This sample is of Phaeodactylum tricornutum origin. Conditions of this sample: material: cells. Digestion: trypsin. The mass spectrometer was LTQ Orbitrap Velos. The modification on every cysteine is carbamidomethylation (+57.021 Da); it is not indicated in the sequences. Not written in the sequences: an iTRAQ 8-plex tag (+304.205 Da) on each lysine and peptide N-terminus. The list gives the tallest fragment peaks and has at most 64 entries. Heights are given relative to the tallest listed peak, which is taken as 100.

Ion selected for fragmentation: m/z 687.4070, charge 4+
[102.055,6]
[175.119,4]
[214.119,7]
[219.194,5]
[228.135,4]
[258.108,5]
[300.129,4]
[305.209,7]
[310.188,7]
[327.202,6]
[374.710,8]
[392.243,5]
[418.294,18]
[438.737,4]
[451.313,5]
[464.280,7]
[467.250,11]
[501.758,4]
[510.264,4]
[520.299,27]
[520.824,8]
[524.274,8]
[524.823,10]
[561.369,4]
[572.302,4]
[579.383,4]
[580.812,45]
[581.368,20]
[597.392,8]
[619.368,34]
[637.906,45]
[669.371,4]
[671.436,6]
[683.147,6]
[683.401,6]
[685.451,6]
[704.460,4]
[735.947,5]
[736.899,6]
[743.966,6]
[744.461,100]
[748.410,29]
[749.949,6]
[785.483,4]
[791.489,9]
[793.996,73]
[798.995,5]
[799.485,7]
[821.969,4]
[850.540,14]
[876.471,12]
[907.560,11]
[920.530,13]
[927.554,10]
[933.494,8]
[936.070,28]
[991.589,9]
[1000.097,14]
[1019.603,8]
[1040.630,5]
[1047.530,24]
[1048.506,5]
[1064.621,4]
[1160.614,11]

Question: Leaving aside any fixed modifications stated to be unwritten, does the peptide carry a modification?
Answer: Modifications to report: none.

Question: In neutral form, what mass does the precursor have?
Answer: 2745.599 Da. Working: subtract the proton mass 1.00728 from the m/z, then multiply by 4.

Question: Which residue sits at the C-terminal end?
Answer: That is arginine (R).

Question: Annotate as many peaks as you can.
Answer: 175.119 = y1 +R, 524.823 = y6++, 581.368 = y7++ +L, 637.906 = y8++ +L, 744.461 = y10++ +NV, 793.996 = y11++ +V, 850.540 = y12++ +L, 907.560 = y13++ +N, 936.070 = y14++ +G, 1000.097 = y15++ +Q, 1064.621 = y16++ +E, 392.243 = b1 +S, 520.299 = b2 +Q, 619.368 = b3 +V, 748.410 = b4 +E, 876.471 = b5 +Q, 933.494 = b6 +G, 1047.530 = b7 +N, 1160.614 = b8 +L, 735.947 = y10-NH3++, 785.483 = y11-NH3++, 927.554 = y14-NH3++, 991.589 = y15-NH3++, 683.147 = prec-NH3++++, 214.119 = internal VN, 228.135 = internal QV, 258.108 = internal EQ, 300.129 = internal QGN, 327.202 = internal NLV, 102.055 = E immonium, 305.209 = whole tag, 683.401 = prec-NH3++++ 13C

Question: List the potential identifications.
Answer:
- SQVEQGNLVNVLLQALEKR | 0.99